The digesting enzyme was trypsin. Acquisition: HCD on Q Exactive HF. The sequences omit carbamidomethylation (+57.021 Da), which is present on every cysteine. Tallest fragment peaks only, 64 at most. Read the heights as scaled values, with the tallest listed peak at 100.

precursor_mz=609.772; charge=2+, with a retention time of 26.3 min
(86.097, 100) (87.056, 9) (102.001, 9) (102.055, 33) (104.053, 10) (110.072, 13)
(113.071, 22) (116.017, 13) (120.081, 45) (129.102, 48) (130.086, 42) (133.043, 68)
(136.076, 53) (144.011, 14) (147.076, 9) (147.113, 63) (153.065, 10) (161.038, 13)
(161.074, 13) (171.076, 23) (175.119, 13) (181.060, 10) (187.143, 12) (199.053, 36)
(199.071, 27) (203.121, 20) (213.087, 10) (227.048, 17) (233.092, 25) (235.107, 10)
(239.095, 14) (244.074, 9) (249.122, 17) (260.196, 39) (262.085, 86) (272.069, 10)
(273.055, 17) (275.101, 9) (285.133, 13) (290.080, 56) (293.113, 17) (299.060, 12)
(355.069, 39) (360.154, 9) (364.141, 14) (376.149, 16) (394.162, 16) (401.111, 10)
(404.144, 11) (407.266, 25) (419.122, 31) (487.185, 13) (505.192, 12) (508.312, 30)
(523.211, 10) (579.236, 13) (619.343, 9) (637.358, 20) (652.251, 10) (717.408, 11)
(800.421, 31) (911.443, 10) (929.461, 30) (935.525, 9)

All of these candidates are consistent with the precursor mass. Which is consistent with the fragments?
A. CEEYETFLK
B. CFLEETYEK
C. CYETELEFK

A; CEEYETFLK. b and y ions that find a matching peak: 9 for A, 2 for B and 1 for C.

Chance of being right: 0.99
Assigned peaks: 86.097 imm. L/I, 102.055 imm. E, 120.081 imm. F, 129.102 y_1-H2O, 130.086 y_1-NH3, 133.043 a_1, 136.076 imm. Y, 147.113 y_1, 249.122 int. TF, 260.196 y_2, 262.085 a_2, 272.069 b_2-H2O, 275.101 int. EY-H2O, 290.080 b_2, 293.113 int. EY, 376.149 int. YET-H2O, 394.162 int. YET, 401.111 b_3-H2O, 407.266 y_3, 419.122 b_3, 508.312 y_4, 619.343 y_5-H2O, 637.358 y_5, 800.421 y_6, 911.443 y_7-H2O, 929.461 y_7